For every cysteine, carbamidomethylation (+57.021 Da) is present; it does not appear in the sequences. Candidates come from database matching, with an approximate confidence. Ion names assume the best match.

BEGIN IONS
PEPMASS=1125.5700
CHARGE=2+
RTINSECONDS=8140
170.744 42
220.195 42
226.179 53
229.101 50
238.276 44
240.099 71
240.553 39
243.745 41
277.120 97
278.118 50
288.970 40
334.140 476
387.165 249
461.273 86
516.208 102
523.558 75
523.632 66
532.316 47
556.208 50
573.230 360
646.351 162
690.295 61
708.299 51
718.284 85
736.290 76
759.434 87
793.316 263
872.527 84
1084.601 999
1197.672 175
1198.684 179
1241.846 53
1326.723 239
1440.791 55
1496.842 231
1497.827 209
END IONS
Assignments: 461.273 = y4; 532.316 = y5; 646.351 = y6; 759.434 = y7; 872.527 = y8; 1084.601 = y10; 1197.672 = y11; 1326.723 = y12; 1496.842 = y14; 240.099 = b2-H2O; 387.165 = b3-H2O; 516.208 = b4-H2O; 573.230 = b5-H2O; 736.290 = b6-H2O; 793.316 = b7-H2O; 277.120 = int FE; 334.140 = int FEG; 1198.684 = y11 13C
Top candidate: Q[Deamidated]QFEGYGLEIPDILNASNLK (prob. 75%) or QQFEGYGLEIPDILNASNLK via the M+1 peak (prob. 10%) or QQ[Deamidated]FEGYGLEIPDILNASNLK (prob. 5%)

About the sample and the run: Derived from Homo sapiens. Recorded for this sample: material: erythroid cells differentiated from umbilical cord blood; fraction: SCX fraction 4; method: label-free, Q Exactive. Digestion: trypsin. Fragment ions were generated by HCD.